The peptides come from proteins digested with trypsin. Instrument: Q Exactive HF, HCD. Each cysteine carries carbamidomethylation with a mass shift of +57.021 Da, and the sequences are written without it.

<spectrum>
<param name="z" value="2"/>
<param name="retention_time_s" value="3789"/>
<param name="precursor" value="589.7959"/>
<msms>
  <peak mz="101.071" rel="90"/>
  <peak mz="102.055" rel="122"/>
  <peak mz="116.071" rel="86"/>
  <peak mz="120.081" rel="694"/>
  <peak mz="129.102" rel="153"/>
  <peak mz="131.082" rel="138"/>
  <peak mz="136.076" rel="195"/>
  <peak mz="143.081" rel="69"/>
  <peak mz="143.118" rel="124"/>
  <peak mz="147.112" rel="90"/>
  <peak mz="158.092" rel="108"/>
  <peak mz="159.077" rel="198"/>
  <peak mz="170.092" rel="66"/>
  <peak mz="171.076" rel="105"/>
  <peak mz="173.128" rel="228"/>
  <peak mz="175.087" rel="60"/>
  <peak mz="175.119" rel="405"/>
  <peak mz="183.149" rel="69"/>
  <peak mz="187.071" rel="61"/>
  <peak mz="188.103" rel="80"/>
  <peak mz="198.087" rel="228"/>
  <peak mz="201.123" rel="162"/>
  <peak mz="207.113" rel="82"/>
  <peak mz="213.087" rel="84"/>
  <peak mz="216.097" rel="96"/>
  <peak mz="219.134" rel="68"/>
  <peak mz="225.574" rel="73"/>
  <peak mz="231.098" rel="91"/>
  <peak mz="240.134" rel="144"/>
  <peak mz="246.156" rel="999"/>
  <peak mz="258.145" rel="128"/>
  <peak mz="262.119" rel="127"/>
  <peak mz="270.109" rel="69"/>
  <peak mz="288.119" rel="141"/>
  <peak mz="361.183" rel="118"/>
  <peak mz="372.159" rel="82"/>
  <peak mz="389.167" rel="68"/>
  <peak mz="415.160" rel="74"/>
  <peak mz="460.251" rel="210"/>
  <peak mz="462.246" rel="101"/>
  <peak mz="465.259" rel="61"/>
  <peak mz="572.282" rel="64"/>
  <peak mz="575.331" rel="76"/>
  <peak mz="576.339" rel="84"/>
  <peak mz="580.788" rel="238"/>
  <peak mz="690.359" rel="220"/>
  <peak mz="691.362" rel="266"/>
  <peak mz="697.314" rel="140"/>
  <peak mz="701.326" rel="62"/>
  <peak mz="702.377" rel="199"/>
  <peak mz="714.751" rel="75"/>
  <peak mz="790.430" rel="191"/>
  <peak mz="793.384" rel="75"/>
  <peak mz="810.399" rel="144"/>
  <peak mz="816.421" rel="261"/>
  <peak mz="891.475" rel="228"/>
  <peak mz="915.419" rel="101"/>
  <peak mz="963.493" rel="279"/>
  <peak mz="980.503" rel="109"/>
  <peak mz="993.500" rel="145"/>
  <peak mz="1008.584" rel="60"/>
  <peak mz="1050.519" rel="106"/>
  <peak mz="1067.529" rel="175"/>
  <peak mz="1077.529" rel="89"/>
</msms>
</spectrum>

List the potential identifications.
QSFNLEVDAR - confident

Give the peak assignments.
a_1 (101.071) | imm(E) (102.055) | imm(F) (120.081) | y_1-NH3 (158.092) | int(DA-CO) (159.077) | y_1 (175.119) | int(DA) (187.071) | a_2 (188.103) | b_2-H2O (198.087) | b_2 (216.097) | y_2 (246.156) | int(FN) (262.119) | y_3 (361.183) | y_4 (460.251) | b_5-H2O (572.282) | p-H2O++ (580.788) | b_6-H2O (701.326) | y_6 (702.377) | y_7 (816.421) | b_8-H2O (915.419) | y_8 (963.493) | y_9 (1050.519)

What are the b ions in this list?
b2.